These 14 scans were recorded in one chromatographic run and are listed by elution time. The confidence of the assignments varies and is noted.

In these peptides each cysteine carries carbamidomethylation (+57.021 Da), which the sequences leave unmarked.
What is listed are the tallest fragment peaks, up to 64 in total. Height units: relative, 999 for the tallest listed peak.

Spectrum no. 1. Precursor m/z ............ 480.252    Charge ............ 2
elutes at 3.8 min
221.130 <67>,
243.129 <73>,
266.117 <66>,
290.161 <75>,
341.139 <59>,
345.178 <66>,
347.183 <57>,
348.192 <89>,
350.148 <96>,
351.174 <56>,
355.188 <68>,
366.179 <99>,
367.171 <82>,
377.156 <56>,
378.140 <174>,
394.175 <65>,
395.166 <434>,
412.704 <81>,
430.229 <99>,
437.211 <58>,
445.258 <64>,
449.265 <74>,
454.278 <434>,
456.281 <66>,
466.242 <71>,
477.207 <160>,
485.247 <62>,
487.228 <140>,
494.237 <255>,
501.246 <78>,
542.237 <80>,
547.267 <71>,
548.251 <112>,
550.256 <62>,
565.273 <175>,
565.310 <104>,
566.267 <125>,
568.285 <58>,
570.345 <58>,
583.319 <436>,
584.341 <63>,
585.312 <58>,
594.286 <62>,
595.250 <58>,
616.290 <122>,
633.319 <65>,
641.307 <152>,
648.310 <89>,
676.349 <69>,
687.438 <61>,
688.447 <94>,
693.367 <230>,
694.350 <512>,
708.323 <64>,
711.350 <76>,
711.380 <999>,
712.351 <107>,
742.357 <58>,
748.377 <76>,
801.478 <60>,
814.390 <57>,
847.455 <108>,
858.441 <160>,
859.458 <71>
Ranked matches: {"TFQEHVAK": "very likely"}
Peak assignments:
- 221.130: a2
- 347.183: y6-H2O^2
- 366.179: int(EHV)
- 377.156: int(QEH-H2O)
- 395.166: int(QEH)
- 454.278: y4
- 494.237: int(QEHV)
- 542.237: int(FQEH)
- 565.310: y5-H2O
- 583.319: y5
- 693.367: y6-H2O
- 694.350: y6-NH3
- 711.380: y6
- 742.357: b6
- 858.441: y7

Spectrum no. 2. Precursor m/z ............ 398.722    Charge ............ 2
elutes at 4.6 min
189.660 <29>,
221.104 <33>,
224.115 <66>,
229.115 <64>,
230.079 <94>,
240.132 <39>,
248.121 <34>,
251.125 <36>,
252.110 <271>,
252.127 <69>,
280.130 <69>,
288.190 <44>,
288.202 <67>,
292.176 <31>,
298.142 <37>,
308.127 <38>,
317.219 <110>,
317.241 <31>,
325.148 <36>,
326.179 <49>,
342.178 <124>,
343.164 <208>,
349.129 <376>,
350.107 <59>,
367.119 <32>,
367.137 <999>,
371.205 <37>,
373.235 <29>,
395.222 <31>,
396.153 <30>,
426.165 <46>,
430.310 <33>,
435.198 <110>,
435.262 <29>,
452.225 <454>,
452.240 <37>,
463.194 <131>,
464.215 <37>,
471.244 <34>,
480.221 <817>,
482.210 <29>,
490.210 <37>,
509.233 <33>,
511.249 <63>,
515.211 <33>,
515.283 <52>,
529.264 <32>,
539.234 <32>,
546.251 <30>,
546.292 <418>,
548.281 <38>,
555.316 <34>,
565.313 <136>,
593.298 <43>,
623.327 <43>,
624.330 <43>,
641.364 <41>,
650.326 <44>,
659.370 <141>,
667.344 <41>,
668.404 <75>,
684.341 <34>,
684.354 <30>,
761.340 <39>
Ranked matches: {"HNDLIGK": "likely"}
Peak assignments:
- 224.115: a2
- 230.079: int(ND)
- 252.110: b2
- 317.219: y3
- 343.164: int(NDL)
- 349.129: b3-H2O
- 350.107: b3-NH3
- 367.137: b3
- 430.310: y4
- 452.225: a4
- 463.194: b4-NH3
- 480.221: b4
- 565.313: a5
- 593.298: b5
- 641.364: y6-H2O
- 650.326: b6
- 659.370: y6

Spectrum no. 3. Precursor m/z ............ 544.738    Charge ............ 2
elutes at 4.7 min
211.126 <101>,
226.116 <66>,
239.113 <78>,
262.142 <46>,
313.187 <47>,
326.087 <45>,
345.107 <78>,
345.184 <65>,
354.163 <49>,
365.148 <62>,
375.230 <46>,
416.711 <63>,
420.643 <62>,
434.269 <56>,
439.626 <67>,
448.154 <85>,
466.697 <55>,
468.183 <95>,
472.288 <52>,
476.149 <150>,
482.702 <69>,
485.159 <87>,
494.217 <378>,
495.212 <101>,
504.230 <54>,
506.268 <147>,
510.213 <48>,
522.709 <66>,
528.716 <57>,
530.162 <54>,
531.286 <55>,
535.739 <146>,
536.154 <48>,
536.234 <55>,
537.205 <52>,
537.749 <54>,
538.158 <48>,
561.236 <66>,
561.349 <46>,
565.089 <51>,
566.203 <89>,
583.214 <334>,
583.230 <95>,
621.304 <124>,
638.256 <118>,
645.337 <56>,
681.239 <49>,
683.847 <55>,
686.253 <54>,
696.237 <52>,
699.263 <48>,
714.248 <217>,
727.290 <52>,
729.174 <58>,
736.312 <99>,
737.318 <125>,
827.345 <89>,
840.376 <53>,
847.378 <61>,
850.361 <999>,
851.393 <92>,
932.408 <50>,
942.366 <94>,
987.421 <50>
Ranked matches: {"THNDDMIDK": "very likely", "THNDDMVEK": "long shot"}
More than one sequence is compatible with the scan.
Peak assignments (top candidate):
- 239.113: b2
- 262.142: y2
- 345.107: int(NDD)
- 375.230: y3
- 468.183: b4
- 476.149: int(NDDM)
- 494.217: y8^2
- 506.268: y4
- 535.739: precursor-H2O^2
- 536.234: precursor-NH3^2
- 583.214: b5
- 696.237: b6-H2O
- 714.248: b6
- 736.312: y6
- 827.345: b7
- 850.361: y7
- 942.366: b8
- 987.421: y8

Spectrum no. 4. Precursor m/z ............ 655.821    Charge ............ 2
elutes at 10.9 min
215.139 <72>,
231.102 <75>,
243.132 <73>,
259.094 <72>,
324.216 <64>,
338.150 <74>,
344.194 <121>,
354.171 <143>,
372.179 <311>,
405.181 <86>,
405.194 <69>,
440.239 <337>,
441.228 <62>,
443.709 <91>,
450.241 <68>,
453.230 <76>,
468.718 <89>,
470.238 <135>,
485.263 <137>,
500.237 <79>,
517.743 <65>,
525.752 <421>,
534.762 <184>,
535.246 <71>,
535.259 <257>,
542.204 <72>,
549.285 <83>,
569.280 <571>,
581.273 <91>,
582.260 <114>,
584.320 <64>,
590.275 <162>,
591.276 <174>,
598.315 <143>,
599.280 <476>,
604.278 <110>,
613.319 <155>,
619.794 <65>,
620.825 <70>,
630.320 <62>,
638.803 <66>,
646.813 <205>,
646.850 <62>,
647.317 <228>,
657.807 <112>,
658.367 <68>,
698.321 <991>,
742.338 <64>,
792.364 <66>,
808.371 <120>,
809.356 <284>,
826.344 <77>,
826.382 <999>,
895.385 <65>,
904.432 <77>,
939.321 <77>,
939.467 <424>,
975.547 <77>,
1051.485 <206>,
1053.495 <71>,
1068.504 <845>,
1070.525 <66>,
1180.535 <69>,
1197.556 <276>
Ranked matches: no peptide assigned

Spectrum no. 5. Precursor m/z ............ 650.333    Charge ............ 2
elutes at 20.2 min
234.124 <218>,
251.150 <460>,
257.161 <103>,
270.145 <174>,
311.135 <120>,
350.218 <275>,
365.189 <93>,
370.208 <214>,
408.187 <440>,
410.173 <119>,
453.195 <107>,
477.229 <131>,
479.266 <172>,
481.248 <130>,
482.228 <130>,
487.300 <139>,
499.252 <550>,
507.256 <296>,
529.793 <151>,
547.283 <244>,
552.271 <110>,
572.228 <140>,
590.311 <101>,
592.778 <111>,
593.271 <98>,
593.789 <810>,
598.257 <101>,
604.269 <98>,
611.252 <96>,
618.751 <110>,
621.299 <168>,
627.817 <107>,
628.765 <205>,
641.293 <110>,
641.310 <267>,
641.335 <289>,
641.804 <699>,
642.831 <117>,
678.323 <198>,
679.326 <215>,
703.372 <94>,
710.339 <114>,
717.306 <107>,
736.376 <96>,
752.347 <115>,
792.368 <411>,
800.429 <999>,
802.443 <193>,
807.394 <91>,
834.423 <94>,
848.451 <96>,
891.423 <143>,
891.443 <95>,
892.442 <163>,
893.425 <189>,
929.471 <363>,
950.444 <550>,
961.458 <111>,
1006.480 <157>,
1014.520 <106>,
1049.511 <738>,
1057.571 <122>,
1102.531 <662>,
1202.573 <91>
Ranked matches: {"IHVGSSEIGDASK": "very likely"}
Peak assignments:
- 251.150: b2
- 350.218: b3
- 477.229: y5
- 590.311: y6
- 593.789: y12^2
- 641.335: precursor-H2O^2
- 710.339: b7
- 893.425: y9
- 950.444: y10
- 1049.511: y11

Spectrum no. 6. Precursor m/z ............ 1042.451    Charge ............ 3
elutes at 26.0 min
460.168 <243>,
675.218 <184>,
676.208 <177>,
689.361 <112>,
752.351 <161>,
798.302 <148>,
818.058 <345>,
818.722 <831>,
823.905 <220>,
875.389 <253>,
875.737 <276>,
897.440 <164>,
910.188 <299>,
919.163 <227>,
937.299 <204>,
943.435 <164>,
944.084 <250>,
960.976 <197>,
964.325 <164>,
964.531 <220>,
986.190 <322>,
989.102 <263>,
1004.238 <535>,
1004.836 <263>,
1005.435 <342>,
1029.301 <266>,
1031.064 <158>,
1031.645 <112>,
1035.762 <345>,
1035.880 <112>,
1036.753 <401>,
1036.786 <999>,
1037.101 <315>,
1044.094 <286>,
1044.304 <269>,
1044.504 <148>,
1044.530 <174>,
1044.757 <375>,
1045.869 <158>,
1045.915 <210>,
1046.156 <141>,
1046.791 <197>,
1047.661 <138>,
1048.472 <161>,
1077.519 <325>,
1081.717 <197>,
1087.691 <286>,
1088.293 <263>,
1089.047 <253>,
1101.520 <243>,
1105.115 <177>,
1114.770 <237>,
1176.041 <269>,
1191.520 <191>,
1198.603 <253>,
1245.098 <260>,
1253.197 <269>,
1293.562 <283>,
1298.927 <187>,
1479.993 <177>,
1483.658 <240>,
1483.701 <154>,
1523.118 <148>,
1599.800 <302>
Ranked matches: no reliable match

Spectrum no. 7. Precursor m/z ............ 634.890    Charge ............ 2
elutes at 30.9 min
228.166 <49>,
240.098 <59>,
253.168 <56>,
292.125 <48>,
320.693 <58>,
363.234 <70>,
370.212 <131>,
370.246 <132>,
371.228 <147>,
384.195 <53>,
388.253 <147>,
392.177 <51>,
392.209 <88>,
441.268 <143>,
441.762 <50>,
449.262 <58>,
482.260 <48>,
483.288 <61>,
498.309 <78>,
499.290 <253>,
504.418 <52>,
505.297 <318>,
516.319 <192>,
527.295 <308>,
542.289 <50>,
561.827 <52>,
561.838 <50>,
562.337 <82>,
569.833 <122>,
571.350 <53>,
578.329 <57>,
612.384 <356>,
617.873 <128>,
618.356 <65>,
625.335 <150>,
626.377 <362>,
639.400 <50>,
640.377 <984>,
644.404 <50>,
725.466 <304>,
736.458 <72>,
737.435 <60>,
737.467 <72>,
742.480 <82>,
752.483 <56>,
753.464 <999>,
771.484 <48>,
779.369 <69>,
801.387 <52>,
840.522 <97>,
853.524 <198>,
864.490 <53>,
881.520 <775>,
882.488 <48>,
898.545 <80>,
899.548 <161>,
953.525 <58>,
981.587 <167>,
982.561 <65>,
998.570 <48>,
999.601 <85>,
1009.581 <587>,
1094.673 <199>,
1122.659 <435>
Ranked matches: {"LREQIIQQLK": "very likely"}
Peak assignments:
- 253.168: b2-NH3
- 320.693: b5^2
- 363.234: y6-NH3^2
- 370.212: int(IQQ)
- 370.246: y3-H2O
- 371.228: y3-NH3
- 388.253: y3
- 441.268: b7^2
- 499.290: y4-NH3
- 505.297: b8^2
- 516.319: y4
- 527.295: b4
- 561.838: b9^2
- 569.833: y9-NH3^2
- 612.384: a5
- 626.377: precursor-NH3^2
- 640.377: b5
- 725.466: y6-NH3
- 742.480: y6
- 753.464: b6
- 853.524: y7-NH3
- 864.490: b7-NH3
- 881.520: b7
- 981.587: y8-H2O
- 982.561: y8-NH3
- 999.601: y8
- 1009.581: b8
- 1094.673: a9
- 1122.659: b9

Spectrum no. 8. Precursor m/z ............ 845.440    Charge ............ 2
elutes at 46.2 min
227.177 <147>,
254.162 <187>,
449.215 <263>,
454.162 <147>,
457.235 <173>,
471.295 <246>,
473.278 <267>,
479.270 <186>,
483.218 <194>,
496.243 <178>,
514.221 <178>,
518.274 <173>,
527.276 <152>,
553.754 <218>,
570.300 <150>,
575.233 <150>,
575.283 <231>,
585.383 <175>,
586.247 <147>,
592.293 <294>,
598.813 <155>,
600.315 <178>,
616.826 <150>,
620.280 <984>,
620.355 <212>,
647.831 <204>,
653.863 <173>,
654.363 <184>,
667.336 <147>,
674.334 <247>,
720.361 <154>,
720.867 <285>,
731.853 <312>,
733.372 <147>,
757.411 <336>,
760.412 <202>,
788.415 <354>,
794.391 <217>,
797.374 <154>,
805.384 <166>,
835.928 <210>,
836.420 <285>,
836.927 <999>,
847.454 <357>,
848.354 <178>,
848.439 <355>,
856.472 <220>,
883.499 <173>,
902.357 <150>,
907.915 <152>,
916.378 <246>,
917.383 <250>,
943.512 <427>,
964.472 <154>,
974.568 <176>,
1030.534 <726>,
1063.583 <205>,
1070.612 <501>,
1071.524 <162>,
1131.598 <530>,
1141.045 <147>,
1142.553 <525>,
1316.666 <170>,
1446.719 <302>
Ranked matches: {"NGPDVHPGANFIINPK": "toss-up"}
Peak assignments:
- 449.215: int(PDVH)
- 471.295: y4
- 483.218: b5
- 553.754: b11^2
- 600.315: int(PGANFI)
- 620.280: b6
- 653.863: y12^2
- 654.363: y12^2+i
- 788.415: y15^2
- 836.420: precursor-H2O^2
- 836.927: precursor-NH3^2
- 1070.612: y10
- 1446.719: b14

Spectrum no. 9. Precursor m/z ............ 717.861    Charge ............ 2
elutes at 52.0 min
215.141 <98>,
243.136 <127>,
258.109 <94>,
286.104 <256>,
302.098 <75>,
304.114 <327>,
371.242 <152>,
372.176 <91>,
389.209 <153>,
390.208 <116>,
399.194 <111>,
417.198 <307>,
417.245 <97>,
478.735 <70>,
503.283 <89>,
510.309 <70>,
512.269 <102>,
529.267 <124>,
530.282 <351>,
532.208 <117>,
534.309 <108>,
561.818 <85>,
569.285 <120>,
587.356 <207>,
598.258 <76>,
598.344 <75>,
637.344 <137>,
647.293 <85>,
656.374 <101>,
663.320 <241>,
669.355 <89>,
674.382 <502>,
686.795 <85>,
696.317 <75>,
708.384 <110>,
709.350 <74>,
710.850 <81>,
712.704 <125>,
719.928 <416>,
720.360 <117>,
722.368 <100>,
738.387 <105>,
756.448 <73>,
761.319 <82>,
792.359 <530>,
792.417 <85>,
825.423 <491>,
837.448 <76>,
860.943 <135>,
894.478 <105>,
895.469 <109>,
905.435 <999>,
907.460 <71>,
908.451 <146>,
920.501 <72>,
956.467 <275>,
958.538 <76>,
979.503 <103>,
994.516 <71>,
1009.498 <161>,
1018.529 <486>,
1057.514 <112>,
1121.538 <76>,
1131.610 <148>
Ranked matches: {"SSELILECELNK": "near certain"}
Peak assignments:
- 286.104: b3-H2O
- 304.114: b3
- 399.194: b4-H2O
- 417.198: b4
- 503.283: y4
- 512.269: b5-H2O
- 530.282: b5
- 532.208: int(LECE)
- 663.320: y5
- 709.350: precursor-NH3^2
- 792.359: y6
- 905.435: y7
- 1018.529: y8
- 1131.610: y9

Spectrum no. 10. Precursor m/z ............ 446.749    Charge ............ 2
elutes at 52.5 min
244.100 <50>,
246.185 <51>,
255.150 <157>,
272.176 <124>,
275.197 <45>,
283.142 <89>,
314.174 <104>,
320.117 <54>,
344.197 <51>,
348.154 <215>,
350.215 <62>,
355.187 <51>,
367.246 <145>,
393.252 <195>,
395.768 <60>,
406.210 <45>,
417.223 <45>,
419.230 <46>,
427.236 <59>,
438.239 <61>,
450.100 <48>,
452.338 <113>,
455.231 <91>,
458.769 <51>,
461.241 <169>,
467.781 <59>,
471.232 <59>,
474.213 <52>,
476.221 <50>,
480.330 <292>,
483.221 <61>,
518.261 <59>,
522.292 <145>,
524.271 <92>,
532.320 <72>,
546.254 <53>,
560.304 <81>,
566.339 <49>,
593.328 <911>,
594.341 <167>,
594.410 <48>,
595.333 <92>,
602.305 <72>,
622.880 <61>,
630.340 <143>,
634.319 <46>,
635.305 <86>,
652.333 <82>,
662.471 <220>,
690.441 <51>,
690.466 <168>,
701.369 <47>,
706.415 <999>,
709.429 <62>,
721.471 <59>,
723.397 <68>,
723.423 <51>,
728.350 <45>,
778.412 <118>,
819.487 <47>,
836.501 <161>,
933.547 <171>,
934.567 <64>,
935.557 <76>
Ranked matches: {"WLAEFVK": "very likely"}
Peak assignments:
- 246.185: y2
- 272.176: a2
- 314.174: int(LAE)
- 348.154: int(AEF)
- 393.252: y3
- 438.239: precursor-NH3^2
- 461.241: int(LAEF)
- 522.292: y4
- 593.328: y5
- 706.415: y6

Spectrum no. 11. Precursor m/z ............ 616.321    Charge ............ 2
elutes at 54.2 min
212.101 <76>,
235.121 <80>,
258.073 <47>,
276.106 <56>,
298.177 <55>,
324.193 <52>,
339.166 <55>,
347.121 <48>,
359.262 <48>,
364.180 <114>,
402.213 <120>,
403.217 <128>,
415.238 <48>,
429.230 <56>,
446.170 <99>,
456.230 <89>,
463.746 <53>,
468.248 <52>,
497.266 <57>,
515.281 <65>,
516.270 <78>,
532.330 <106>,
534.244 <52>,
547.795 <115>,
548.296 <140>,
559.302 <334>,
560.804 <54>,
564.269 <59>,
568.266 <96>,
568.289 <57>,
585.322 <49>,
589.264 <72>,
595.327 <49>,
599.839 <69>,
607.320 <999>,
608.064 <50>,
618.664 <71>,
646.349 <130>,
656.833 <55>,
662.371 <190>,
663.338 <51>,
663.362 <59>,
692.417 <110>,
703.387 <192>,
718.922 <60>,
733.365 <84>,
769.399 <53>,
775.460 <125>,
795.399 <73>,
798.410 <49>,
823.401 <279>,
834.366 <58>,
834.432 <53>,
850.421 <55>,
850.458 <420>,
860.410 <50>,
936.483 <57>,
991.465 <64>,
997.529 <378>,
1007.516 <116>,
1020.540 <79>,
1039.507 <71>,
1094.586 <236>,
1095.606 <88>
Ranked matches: {"HPFFGNIPFR": "very likely"}
Peak assignments:
- 235.121: b2
- 364.180: b3-H2O
- 402.213: y3-NH3
- 532.330: y4
- 547.795: y9^2
- 548.296: y9^2+i
- 568.266: b5-H2O
- 607.320: precursor-H2O^2
- 703.387: y6
- 795.399: b7-H2O
- 850.458: y7
- 997.529: y8
- 1039.507: b9-H2O
- 1094.586: y9

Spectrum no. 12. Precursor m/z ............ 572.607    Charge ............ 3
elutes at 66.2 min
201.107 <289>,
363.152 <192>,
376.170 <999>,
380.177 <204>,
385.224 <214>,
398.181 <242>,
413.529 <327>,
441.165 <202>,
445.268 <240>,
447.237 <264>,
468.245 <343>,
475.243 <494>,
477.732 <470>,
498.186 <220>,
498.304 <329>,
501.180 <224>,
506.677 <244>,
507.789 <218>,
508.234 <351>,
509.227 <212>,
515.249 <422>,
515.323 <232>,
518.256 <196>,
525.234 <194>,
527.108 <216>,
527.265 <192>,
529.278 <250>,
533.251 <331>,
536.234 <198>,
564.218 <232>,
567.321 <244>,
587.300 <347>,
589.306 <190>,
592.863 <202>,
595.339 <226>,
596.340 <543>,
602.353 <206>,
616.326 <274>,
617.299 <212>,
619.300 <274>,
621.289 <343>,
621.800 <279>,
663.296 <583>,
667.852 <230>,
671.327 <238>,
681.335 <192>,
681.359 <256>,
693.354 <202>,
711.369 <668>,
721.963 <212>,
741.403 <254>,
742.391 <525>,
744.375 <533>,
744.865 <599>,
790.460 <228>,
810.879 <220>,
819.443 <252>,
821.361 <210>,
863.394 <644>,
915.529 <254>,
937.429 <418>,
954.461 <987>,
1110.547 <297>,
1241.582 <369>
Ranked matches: unknown

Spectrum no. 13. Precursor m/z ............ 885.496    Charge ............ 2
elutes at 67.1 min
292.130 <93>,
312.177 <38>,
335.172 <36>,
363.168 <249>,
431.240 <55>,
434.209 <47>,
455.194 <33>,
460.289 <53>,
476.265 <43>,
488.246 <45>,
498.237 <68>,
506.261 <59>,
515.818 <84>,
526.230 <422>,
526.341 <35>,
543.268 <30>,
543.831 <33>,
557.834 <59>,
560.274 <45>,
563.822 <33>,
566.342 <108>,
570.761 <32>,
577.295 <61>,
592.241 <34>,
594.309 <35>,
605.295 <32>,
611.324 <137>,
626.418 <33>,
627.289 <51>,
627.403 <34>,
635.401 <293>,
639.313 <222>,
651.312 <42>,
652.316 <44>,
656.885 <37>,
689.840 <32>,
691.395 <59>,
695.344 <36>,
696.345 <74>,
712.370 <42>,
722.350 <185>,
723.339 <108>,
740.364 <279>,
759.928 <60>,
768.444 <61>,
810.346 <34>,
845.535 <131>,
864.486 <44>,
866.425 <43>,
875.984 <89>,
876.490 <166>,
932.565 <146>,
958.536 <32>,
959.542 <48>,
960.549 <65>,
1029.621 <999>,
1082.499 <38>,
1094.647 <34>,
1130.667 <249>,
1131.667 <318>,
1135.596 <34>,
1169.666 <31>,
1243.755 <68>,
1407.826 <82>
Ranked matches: unassigned
Seems to contain ions of: AYQYLTPSPIPLLHR [z=2] - y2 312.177, b3 363.168, b4 526.230, y5 635.401, b5 639.313, b6 740.364, y7 845.535, y8 932.565, y9 1029.621, y10 1130.667, y11 1243.755

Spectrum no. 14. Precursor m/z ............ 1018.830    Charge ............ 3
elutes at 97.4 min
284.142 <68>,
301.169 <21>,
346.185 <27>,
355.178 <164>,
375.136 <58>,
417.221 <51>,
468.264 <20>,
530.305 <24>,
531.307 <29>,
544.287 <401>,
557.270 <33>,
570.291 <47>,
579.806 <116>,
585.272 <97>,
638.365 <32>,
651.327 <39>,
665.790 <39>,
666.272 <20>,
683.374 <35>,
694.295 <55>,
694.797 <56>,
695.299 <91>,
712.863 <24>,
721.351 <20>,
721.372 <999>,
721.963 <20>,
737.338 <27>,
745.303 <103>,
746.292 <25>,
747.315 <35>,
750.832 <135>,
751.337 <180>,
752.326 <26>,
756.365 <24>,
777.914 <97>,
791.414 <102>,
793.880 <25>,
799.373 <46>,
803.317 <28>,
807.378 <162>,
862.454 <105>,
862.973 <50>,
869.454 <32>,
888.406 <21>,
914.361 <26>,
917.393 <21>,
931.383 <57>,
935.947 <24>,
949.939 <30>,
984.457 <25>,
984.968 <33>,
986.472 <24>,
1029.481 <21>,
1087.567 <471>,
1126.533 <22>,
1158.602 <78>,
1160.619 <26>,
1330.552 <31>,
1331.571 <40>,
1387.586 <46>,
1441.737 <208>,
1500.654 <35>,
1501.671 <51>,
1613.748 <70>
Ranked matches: none found

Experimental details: Organism of origin: Adineta vaga. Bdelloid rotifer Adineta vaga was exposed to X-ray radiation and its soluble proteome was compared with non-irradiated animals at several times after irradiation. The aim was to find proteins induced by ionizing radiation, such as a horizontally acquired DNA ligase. Sample details: material: whole animal soluble protein extract. Digest: trypsin. Measured on timsTOF Pro.